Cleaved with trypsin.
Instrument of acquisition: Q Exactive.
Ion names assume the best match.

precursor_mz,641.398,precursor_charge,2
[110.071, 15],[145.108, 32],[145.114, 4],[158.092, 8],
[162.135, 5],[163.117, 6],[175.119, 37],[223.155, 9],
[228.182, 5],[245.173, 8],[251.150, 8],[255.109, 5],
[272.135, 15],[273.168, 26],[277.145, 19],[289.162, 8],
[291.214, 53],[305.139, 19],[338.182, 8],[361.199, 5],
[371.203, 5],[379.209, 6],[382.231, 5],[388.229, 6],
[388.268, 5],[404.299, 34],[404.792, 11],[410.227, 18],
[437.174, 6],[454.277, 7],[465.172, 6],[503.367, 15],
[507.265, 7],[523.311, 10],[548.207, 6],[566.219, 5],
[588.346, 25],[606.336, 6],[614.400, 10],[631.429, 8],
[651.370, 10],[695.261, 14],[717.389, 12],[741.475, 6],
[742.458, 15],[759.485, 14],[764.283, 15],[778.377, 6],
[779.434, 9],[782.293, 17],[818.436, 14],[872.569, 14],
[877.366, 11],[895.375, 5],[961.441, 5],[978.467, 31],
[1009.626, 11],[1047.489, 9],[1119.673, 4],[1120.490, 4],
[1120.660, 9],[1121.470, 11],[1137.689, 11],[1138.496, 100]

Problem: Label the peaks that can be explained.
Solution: [(291.214, "y1"), (404.299, "y2"), (503.367, "y3"), (631.429, "y4"), (759.485, "y5"), (872.569, "y6"), (1009.626, "y7"), (273.168, "b1"), (410.227, "b2"), (523.311, "b3"), (651.370, "b4"), (779.434, "b5"), (614.400, "y4-NH3"), (742.458, "y5-NH3"), (245.173, "a1"), (382.231, "a2"), (379.209, "internal HLQ"), (507.265, "internal HLQQ"), (110.071, "imm H"), (145.108, "tag ion")]

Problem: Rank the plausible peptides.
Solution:
  [+144.1021]-QHLQQVLK[+144.1021] | secure, 99%

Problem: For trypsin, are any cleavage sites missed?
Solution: Zero missed sites.

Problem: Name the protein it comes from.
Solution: Phosphoethanolamine/phosphocholine phosphatase (Phospho1, Q8R2H9), residues 258 to 265.